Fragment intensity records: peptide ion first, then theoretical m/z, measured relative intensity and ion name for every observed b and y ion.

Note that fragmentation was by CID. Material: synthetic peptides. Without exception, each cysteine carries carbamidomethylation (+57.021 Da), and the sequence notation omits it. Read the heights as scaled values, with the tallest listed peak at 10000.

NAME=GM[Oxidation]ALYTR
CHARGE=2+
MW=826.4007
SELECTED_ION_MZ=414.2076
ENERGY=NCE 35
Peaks
175.119 730 = y1
205.064 3237 = b2
276.101 4062 = b3
276.167 4062 = y2
312.179 98 = y5^2+
389.185 2773 = b4
439.230 5610 = y3
552.249 4600 = b5
552.314 4600 = y4
623.351 10000 = y5
653.296 356 = b6
770.387 10 = y6

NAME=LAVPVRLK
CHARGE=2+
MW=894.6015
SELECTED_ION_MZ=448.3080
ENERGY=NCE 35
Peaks
147.113 50 = y1
185.128 2642 = b2
258.187 3 = y4^2+
260.197 44 = y2
284.197 1288 = b3
306.713 1323 = y5^2+
356.247 3782 = y6^2+
375.255 11 = b7^2+
381.250 36 = b4
391.766 327 = y7^2+
416.298 80 = y3
480.318 19 = b5
515.366 182 = y4
612.419 10000 = y5
636.419 46 = b6
711.488 842 = y6
749.503 156 = b7
782.525 131 = y7

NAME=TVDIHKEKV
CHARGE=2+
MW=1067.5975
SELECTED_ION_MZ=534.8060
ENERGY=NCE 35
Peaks
201.123 1429 = b2
246.181 526 = y2
252.163 19 = y4^2+
316.150 2351 = b3
320.692 447 = y5^2+
375.224 458 = y3
377.235 803 = y6^2+
412.219 32 = b7^2+
429.234 302 = b4
434.748 6050 = y7^2+
476.267 10000 = b8^2+
484.282 570 = y8^2+
503.319 1696 = y4
566.293 883 = b5
640.378 2910 = y5
694.388 739 = b6
753.462 1652 = y6
823.431 1046 = b7
868.489 4360 = y7
951.526 87 = b8
967.557 14 = y8

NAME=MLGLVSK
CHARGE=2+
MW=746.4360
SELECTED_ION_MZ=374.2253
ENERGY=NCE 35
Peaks
147.113 52 = y1
223.652 1 = y4^2+
234.145 208 = y2
245.132 3604 = b2
252.163 1 = y5^2+
302.153 173 = b3
308.705 35 = y6^2+
333.213 396 = y3
415.237 186 = b4
446.297 148 = y4
503.319 10000 = y5
514.306 107 = b5
601.338 41 = b6
616.403 3550 = y6

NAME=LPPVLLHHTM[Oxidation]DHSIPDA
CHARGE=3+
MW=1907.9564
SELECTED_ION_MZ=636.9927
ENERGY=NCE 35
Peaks
205.082 197 = y2
211.144 996 = b2
302.135 10000 = y3
308.197 131 = b3
320.158 51 = y6^2+
377.672 48 = y7^2+
407.265 188 = b4
415.219 217 = y4
451.190 80 = y8^2+
454.279 66 = b8^2+
501.713 114 = y9^2+
502.251 164 = y5
504.803 340 = b9^2+
520.349 343 = b5
570.243 778 = y10^2+
578.321 320 = b10^2+
639.310 32 = y6
704.364 1022 = b12^2+
747.880 4526 = b13^2+
751.856 378 = y13^2+
754.337 187 = y7
770.492 260 = b7
801.391 539 = y14^2+
852.948 442 = b15^2+
898.443 1120 = y16^2+
907.551 96 = b8
1002.420 91 = y9
1008.599 397 = b9
1139.479 89 = y10
1155.634 27 = b10
1270.661 144 = b11
1276.537 36 = y11
1389.622 23 = y12
1407.720 25 = b12

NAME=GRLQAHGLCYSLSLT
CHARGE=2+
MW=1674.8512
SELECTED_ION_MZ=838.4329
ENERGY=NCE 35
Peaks
320.182 32 = y3
327.214 78 = b3
360.699 96 = b7^2+
417.241 128 = b8^2+
433.266 136 = y4
455.272 536 = b4
497.256 510 = b9^2+
520.298 104 = y5
526.310 777 = b5
578.788 1212 = b10^2+
611.300 66 = y11^2+
622.304 1993 = b11^2+
663.369 2903 = b6
675.330 100 = y12^2+
678.846 3779 = b12^2+
683.361 206 = y6
720.390 679 = b7
722.362 8057 = b13^2+
731.872 176 = y13^2+
778.904 10000 = b14^2+
809.922 231 = y14^2+
833.474 191 = b8
843.392 10 = y7
956.476 77 = y8
993.505 513 = b9
1013.497 305 = y9
1150.556 828 = y10
1156.568 1362 = b10
1221.593 369 = y11
1243.600 374 = b11
1349.652 79 = y12
1356.684 510 = b12
1443.716 98 = b13
1462.736 113 = y13
1556.800 9 = b14

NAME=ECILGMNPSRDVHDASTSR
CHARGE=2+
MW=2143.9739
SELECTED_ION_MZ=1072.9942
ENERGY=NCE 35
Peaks
363.199 100 = y3
403.165 344 = b3
450.231 300 = y4
494.228 193 = y9^2+
521.268 8833 = y5
572.279 154 = y10^2+
573.270 413 = b5
636.295 961 = y6
637.287 312 = b11^2+
664.321 824 = y12^2+
686.821 320 = b12^2+
704.311 56 = b6
721.343 315 = y13^2+
755.350 549 = b13^2+
773.354 1116 = y7
812.864 793 = b14^2+
815.374 739 = y15^2+
818.354 328 = b7
872.422 10000 = y8
915.406 677 = b8
928.458 239 = y17^2+
985.938 460 = b18^2+
987.449 1930 = y9
1002.438 925 = b9
1008.473 8071 = y18^2+
1143.550 198 = y10
1158.539 1311 = b10
1273.566 5298 = b11
1327.635 41 = y12
1372.635 591 = b12
1441.678 125 = y13
1509.694 1063 = b13
1572.718 137 = y14
1624.721 7671 = b14
1695.758 178 = b15
1970.870 676 = b18